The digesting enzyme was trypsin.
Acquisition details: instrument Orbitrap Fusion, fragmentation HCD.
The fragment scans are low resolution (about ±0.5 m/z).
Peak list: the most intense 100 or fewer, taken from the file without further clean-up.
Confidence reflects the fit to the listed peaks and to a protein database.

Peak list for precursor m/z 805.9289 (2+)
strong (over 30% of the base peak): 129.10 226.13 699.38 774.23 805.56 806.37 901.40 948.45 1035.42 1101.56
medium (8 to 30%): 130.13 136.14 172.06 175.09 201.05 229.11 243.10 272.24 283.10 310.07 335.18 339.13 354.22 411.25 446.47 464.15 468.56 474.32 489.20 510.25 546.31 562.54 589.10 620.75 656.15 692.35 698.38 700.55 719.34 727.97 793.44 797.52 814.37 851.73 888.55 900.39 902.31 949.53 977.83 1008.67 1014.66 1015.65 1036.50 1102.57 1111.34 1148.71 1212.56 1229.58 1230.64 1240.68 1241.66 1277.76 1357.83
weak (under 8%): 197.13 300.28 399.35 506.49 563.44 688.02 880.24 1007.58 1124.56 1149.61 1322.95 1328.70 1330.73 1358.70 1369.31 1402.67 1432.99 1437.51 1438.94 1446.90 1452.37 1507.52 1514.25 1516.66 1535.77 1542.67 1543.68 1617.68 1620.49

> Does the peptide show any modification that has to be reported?
No, nothing to report.

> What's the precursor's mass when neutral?
Applying (m/z − 1.00728) × 2 yields 1609.843 Da.

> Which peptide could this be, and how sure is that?
  VGPQQSISDPLGSGLR | almost certain, 99%

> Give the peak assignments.
a2 129.10, y1 175.09, a3 226.13, a4 354.22, y5 489.20, b5 510.25, b7-H2O 692.35, y7 699.38, y7 isotope 700.55, y14++ 727.97, y8 814.37, y9 901.40, y9 isotope 902.31, y10 1014.66, y10 isotope 1015.65, y11 1101.56, y11 isotope 1102.57, y12-NH3 1212.56, y12 1229.58, y12 isotope 1230.64, y13 1357.83, y13 isotope 1358.70

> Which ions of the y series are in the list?
y1, y5, y7, y8, y9, y10, y11, y12, y13 and y14.

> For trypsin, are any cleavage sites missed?
Missed cleavages: none.

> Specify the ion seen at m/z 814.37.
m/z 814.37 is identified as y8, representing the last 8 residues (DPLGSGLR), charge 1+.